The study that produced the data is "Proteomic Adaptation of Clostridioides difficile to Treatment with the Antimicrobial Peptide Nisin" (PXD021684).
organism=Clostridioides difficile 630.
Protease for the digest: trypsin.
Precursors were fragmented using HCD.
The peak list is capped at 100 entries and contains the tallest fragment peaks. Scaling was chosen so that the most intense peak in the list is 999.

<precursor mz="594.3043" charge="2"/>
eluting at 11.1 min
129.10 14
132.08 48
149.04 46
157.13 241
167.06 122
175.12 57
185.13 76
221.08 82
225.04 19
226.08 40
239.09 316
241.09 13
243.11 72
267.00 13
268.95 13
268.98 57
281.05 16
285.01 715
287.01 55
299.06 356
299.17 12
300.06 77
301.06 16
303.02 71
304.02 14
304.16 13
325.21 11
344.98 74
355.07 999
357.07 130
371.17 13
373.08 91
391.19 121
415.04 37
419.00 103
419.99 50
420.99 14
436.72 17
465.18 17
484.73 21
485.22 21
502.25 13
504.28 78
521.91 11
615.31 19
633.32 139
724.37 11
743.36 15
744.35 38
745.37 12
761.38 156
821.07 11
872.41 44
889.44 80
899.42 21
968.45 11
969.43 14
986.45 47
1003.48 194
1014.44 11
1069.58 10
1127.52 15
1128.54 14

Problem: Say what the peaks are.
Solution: 175.12 = y1 +R | 304.16 = y2 +E | 391.19 = y3 +S | 504.28 = y4 +I | 633.32 = y5 +E | 761.38 = y6 +Q | 889.44 = y7 +Q | 1003.48 = y8 +N | 502.25 = y8++ | 185.13 = b2 +AI | 299.17 = b3 +N | 615.31 = y5-H2O | 743.36 = y6-H2O | 744.35 = y6-NH3 | 872.41 = y7-NH3 | 986.45 = y8-NH3 | 157.13 = a2 | 371.17 = internal-NQQ

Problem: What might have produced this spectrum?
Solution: AINQQEISER
Assignment confidence: secure

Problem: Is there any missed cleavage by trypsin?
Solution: Missed sites: 0.

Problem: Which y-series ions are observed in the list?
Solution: y1, y2, y3, y4, y5, y6, y7 and y8.